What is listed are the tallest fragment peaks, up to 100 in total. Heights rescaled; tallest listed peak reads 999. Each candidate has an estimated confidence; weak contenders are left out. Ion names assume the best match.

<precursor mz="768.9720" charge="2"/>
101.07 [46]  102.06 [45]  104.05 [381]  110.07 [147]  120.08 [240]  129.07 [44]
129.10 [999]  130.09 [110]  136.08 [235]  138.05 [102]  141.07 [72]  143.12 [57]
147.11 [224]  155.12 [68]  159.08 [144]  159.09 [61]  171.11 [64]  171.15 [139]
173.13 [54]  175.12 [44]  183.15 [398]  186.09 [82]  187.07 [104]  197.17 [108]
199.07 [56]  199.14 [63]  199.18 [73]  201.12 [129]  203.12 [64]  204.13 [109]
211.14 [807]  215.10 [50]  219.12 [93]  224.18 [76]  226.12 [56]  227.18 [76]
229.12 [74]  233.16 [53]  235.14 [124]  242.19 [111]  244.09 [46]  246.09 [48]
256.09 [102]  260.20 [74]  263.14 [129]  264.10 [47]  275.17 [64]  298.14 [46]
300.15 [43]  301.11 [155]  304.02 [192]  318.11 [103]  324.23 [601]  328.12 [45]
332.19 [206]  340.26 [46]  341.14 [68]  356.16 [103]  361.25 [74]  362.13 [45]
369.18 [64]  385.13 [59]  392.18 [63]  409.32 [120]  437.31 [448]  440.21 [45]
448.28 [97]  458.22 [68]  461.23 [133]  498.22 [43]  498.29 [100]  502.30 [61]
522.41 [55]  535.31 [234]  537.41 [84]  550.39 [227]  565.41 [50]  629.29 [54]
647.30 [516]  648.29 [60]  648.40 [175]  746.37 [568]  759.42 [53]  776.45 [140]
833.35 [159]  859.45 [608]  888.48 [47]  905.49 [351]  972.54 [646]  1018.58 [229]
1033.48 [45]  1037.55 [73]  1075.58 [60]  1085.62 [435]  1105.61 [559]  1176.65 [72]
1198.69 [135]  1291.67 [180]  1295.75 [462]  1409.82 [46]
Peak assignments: 102.06 [E immonium], 129.10 [y1-H2O], 130.09 [y1-NH3], 147.11 [y1], 186.09 [internal-GAG], 204.13 [y2], 224.18 [b2-H2O], 242.19 [b2], 275.17 [y3], 324.23 [internal-LPL], 332.19 [y4], 340.26 [internal-LII], 437.31 [b8-NH3++], 461.23 [y5], 550.39 [internal-PLIII], 565.41 [b5], 629.29 [y7-H2O], 647.30 [y7], 746.37 [y8], 859.45 [y9], 972.54 [y10], 1085.62 [y11], 1295.75 [y13]
Candidates:
#1 KLPLIIIVGEEGAGK (secure, 99%)
Modified residues: none | Precursor error: +0.5 ppm | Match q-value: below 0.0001 | Order taken from the database: K1-L2, P3-L4, G9-E10

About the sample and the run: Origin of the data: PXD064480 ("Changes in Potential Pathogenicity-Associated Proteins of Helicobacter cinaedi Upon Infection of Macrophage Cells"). The sample was sourced from Helicobacter cinaedi CCUG 18818 = ATCC BAA-847. Sample details: strain: ATCC BAA-847. The protease used was trypsin. Measured on Q Exactive HF.